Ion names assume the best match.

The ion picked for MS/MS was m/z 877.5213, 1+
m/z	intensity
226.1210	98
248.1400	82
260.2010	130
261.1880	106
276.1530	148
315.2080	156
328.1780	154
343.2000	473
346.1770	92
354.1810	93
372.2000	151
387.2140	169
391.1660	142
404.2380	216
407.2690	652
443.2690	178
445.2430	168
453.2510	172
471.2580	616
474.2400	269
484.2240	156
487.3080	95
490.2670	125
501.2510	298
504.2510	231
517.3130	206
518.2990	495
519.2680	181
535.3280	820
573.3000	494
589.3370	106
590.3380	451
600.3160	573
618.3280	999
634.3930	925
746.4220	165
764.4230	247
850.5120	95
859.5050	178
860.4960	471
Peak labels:
mz,ion
260.2010,y(2)
407.2690,y(3)
535.3280,y(4)
634.3930,y(5)
343.2000,b(4)
471.2580,b(5)
618.3280,b(6)
746.4220,b(7)
517.3130,y(4)-H2O
518.2990,y(4)-NH3
453.2510,b(5)-H2O
600.3160,b(6)-H2O
315.2080,a(4)
443.2690,a(5)
590.3380,a(6)
859.5050,parent-H2O
860.4960,parent-NH3
404.2380,internal-QFK
Proposed peptides:
* GSVVQFKI, near certain
Formula: C41H68N10O11
Theoretical neutral mass: 876.5069 Da
Explained intensity: 68%
Bond coverage: 5 of 7
Measured neutral mass: 876.514 Da

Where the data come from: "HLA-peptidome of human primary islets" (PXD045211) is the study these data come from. Source organism: Homo sapiens. The study asks how interferon-alpha changes the HLA class I peptide repertoire presented by pancreatic beta cells, relevant to type 1 diabetes. This dataset holds the validation arm: HLA-I-bound peptides eluted from untreated primary human islet preparations from two non-diabetic donors, each injected twice. Sample conditions: material: pancreatic islets; clinical group: non-diabetic donor; treatment: none (untreated); extract: HLA class I-bound peptides (W6/32 immunoprecipitation). The peptides were not produced by a protease digestion step. Source instrument: timsTOF SCP.